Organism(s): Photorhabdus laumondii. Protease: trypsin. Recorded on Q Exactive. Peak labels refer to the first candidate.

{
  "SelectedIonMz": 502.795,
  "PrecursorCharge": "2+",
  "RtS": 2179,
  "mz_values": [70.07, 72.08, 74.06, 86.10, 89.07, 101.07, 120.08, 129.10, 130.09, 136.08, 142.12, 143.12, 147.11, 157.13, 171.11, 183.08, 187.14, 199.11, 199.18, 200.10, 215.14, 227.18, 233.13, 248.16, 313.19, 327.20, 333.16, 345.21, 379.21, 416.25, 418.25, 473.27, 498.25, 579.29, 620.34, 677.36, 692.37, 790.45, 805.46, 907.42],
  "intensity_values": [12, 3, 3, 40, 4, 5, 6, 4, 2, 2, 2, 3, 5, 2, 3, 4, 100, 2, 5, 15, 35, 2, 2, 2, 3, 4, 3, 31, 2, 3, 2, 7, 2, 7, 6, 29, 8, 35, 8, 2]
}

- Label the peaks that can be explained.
  y1 +K at 147.11, y2 +T at 248.16, y3 +P at 345.21, y4 +A at 416.25, y5 +G at 473.27, y6 +F at 620.34, y7 +G at 677.36, y8 +I at 790.45, b2 +TI at 215.14, y1-H2O at 129.10, y1-NH3 at 130.09, y3-H2O at 327.20, a1 at 74.06, a2 at 187.14, internal IG-CO at 143.12, internal IG at 171.11, internal PT at 199.11, internal II-CO at 199.18, internal II at 227.18, internal GFGA at 333.16, imm. P at 70.07, imm. L/I at 86.10, imm. F at 120.08

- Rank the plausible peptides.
  #1 TIIGFGAPTK | near certain, 99%
Probably mixed in: AQIIAEFGR (2+, m/z 502.78): b2 at 200.10, b3 at 313.19, y3 at 379.21, y5 at 579.29, y6 at 692.37, y7 at 805.46